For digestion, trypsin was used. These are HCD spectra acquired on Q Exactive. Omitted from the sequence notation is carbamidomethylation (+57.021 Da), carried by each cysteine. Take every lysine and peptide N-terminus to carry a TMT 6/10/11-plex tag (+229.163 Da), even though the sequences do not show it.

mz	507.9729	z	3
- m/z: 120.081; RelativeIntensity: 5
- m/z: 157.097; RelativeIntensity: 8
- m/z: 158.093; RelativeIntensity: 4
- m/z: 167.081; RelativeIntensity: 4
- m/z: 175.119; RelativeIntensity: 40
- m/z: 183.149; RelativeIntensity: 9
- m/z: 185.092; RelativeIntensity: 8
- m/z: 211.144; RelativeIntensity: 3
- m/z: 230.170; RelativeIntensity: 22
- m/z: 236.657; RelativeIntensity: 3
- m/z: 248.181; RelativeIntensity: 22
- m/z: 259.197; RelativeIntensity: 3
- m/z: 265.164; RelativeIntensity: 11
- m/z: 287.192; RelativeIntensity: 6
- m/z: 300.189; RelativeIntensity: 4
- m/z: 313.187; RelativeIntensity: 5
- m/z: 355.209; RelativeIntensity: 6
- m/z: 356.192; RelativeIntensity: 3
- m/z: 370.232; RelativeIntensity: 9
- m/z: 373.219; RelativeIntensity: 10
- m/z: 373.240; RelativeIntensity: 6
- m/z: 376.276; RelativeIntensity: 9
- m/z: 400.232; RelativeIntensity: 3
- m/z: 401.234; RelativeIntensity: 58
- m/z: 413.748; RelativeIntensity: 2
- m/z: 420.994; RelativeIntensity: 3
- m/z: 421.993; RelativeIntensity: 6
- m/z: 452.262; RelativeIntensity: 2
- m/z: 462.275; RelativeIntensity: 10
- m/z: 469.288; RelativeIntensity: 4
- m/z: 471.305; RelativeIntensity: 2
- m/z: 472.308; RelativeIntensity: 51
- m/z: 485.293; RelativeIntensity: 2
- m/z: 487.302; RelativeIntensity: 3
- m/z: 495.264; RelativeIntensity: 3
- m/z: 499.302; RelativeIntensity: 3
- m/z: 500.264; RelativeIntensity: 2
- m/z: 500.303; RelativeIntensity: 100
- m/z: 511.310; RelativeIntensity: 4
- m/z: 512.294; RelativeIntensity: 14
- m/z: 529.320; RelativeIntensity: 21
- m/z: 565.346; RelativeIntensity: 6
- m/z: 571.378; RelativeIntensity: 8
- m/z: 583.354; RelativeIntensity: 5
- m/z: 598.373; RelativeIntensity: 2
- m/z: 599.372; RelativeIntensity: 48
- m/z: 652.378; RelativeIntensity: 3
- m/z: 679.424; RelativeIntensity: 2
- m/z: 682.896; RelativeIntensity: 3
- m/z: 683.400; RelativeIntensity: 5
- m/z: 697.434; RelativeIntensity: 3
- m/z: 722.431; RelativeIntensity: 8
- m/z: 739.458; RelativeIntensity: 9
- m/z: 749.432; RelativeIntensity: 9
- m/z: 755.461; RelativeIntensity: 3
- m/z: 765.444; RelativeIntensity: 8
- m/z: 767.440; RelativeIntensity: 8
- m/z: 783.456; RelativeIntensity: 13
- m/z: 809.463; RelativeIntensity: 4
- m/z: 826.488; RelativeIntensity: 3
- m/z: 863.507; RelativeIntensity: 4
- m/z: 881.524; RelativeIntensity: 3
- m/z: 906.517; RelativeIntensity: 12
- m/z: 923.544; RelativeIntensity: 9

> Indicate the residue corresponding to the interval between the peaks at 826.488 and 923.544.
The residue mass of proline (P) is 97.053, which matches the gap of 97.056.

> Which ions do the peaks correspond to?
{"175.119": "y1 +R", "529.320": "y4 +PTR", "265.164": "y4++", "739.458": "y6 +PL", "370.232": "y6++", "826.488": "y7 +S", "413.748": "y7++", "923.544": "y8 +P", "462.275": "y8++", "287.192": "b1 +G", "401.234": "b2 +N", "500.303": "b3 +V", "599.372": "b4 +V", "783.456": "b6 +PS", "158.093": "y1-NH3", "511.310": "y4-H2O", "512.294": "y4-NH3", "722.431": "y6-NH3", "809.463": "y7-NH3", "906.517": "y8-NH3", "765.444": "b6-H2O", "259.197": "a1", "373.240": "a2", "472.308": "a3", "571.378": "a4", "755.461": "a6", "157.097": "int. PS-CO", "167.081": "int. PS-H2O", "183.149": "int. PL-CO", "185.092": "int. PS", "211.144": "int. PL", "313.187": "int. NVV", "355.209": "int. PTR", "565.346": "int. PLPTR", "230.170": "tag ion"}

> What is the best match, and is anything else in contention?
1) GNVVPSPLPTRR 0.99